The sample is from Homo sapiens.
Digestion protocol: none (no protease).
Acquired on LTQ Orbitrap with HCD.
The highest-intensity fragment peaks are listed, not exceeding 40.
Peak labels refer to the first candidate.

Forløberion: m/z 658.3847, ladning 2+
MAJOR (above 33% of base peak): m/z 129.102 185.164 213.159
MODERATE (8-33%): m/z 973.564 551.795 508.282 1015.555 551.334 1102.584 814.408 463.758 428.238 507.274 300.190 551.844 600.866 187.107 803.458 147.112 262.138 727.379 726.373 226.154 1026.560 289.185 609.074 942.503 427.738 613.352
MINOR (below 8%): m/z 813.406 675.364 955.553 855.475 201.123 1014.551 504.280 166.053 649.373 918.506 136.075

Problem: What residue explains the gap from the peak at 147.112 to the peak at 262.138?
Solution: The spacing of 115.026 matches aspartate (D), whose residue mass is 115.027.

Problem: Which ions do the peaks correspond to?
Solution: 147.112: y1 +K, 262.138: y2 +D, 675.364: y6, 803.458: y7 +K, 973.564: y9 +GI, 551.334: y10++ +K, 600.866: y11++ +V, 955.553: b9, 129.102: y1-H2O, 187.107: a2, 649.373: precursor-H2O++

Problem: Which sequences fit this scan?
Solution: DVKGIKVQSVDK
Reliability: 99%
Other candidates: -